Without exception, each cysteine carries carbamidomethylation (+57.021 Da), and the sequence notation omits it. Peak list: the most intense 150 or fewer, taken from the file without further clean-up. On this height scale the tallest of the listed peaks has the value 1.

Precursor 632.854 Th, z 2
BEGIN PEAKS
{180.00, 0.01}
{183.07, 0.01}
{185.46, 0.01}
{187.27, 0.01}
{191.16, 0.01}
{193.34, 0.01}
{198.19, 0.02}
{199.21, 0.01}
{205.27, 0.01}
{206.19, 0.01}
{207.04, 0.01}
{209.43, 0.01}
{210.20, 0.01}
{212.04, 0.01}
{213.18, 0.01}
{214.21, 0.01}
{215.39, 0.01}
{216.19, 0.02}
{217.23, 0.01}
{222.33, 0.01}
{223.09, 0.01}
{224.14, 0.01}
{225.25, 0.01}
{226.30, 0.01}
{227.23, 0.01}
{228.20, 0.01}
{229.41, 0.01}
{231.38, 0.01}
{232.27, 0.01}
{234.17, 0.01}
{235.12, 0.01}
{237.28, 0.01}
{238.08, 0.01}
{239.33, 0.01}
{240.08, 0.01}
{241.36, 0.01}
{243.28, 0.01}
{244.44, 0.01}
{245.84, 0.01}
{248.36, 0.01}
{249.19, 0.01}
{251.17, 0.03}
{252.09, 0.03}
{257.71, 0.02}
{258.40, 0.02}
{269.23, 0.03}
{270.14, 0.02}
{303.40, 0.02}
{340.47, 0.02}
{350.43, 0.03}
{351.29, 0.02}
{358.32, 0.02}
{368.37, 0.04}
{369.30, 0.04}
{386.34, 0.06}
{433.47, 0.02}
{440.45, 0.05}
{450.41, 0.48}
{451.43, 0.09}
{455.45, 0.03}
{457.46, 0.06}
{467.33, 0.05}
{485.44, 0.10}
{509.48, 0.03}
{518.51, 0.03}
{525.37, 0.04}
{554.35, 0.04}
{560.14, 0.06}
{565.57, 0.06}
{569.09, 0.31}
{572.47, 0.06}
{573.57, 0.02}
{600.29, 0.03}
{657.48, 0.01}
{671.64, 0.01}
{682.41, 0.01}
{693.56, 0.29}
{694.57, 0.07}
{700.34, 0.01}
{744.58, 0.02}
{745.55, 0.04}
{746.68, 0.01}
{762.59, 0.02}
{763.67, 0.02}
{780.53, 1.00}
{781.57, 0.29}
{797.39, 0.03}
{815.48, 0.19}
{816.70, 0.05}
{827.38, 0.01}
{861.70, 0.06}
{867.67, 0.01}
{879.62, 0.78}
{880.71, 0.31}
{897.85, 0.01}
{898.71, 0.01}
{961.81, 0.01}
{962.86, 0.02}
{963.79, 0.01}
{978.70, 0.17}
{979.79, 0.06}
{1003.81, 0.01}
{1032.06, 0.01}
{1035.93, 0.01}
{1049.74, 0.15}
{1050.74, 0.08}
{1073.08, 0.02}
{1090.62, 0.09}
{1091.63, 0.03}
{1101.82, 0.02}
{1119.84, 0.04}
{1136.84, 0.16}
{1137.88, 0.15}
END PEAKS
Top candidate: KSAVVSAGDFKR
Match probability: 99%
Mods: none; Elemental formula: C55H93N17O17; Explained intensity: 83%; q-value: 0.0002; From protein: Large ribosomal subunit protein bL35 (rpmI, P55874); Protein positions: 46-57; Protein's organism: Bacillus subtilis; Residues whose order the peaks leave open: A7-G8, F10-K11
Assignments: 780.53 y7 | 879.62 y8 | 450.41 y3 | 569.09 y11++ | 880.71 y8 isotope | 693.56 y6 | 781.57 y7 isotope | 815.48 b9 | 978.70 y9 | 1136.84 y11 | 1049.74 y10 | 1137.88 y11 isotope | 485.44 b5 | 451.43 y3 isotope | 1090.62 b11 | 1050.74 y10 isotope | 694.57 y6 isotope | 565.57 y4 | 386.34 b4 | 457.46 a5 | 572.47 b6 | 979.79 y9 isotope | 440.45 y8++ | 467.33 b5-H2O | 368.37 b4-H2O | 1091.63 b11 isotope | 269.23 b3-H2O | 358.32 a4 | 573.57 b6 isotope | 762.59 y7-H2O | 198.19 b2-H2O | 216.19 b2 | 433.47 y3-NH3

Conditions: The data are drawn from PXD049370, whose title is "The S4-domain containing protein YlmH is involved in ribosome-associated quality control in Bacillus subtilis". The sample under study is from Bacillus subtilis subsp. subtilis str. 168. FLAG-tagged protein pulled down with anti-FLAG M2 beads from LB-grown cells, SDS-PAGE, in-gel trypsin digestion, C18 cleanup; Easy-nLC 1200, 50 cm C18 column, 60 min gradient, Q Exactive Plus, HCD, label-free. Sample details: strain: 168; material: cells; medium: LB; extract: anti-FLAG affinity pull-down, in-gel tryptic digest. The protein sample was treated with trypsin for digestion. The spectra were recorded on Q Exactive Plus. Fragment masses are of low resolution, good to about 0.5 m/z.